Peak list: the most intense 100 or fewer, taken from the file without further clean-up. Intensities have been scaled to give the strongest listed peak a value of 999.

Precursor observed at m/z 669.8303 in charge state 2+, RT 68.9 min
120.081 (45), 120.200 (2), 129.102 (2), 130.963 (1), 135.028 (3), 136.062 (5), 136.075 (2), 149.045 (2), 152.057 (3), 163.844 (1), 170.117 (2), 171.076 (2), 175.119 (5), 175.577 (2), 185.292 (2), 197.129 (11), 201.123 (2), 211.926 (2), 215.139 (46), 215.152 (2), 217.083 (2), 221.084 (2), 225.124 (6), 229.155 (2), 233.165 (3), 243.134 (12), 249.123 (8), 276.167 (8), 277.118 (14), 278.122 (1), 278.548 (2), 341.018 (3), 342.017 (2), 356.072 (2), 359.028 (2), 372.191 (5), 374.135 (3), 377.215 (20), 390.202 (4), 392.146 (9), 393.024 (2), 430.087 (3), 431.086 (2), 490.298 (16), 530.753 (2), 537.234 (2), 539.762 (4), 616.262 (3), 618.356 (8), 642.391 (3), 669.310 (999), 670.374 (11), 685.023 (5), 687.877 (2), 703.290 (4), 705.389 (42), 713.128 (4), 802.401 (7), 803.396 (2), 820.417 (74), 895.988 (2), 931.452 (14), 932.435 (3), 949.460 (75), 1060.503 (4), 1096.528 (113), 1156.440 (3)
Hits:
#1 ELFEDSQLTTR [confident]
Modified residues: none | Molecular formula: C57H91N15O22 | Calculated monoisotopic mass: 1337.6463 Da | Bonds covered: 9 of 10 | From protein: Periphilin-1 (PPHLN1, Q8NEY8) | Species: Homo sapiens | Order not fixed by the main ion series: E1-L2
Fragment assignments: 175.119 is y1, 276.167 is y2, 377.215 is y3, 490.298 is y4, 618.356 is y5, 705.389 is y6, 820.417 is y7, 949.460 is y8, 1096.528 is y9, 243.134 is b2, 390.202 is b3, 802.401 is y7-18, 931.452 is y8-18, 932.435 is y8-17, 539.762 is y9-18^2, 225.124 is b2-18, 372.191 is b3-18, 616.262 is b5-18, 703.290 is b6-18, 215.139 is a2, 249.123 is int FE-28, 277.118 is int FE, 374.135 is int FED-18, 392.146 is int FED, 120.081 is imm. F, 278.122 is int FE 13C

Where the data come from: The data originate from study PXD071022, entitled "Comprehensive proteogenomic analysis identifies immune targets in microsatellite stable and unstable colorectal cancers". Species of origin: Homo sapiens. Sample details: material: primary tumor tissue (colon); clinical group: colorectal adenocarcinoma; extract: HLA class I peptides (W6/32 immunoprecipitation). Undigested sample; no protease applied. The spectra were recorded on Orbitrap Ascend.